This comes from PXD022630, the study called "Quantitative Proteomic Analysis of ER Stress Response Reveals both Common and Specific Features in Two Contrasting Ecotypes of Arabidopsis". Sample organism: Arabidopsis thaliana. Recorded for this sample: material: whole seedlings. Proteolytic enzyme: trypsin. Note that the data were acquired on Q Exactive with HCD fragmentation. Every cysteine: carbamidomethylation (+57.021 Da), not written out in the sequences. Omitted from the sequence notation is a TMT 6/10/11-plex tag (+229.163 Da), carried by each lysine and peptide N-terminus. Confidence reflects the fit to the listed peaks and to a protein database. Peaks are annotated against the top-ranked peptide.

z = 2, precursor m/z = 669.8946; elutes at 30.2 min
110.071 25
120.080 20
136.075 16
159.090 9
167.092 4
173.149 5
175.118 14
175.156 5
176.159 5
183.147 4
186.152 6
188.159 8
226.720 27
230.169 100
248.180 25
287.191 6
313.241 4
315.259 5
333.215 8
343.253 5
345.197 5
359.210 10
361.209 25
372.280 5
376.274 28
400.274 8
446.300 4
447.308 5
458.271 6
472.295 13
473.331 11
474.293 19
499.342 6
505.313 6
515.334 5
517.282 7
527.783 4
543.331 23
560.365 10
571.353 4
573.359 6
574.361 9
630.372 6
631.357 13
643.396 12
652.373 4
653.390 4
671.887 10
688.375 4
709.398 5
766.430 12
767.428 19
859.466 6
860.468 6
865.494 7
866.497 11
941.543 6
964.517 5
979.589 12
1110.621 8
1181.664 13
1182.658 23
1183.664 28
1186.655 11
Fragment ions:
* 230.169 = tag ion
* 376.274 = y1
* 361.209 = b1
* 120.080 = imm(F)
* 474.293 = b2
* 766.430 = y5
* 333.215 = a1
* 865.494 = y6
* 630.372 = b4
* 573.359 = b3
* 505.313 = y2
* 709.398 = y4
* 446.300 = a2
* 652.373 = y3
Suggested sequence: MLVGGFEK (confidence 99%)
Modified residues: only the fixed ones; Calculated monoisotopic mass: 1337.7783 Da; Intensity explained: 34%; Cleavages seen: 7 of 7; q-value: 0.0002; Neutral mass: 1337.775 Da; Order taken from the database: none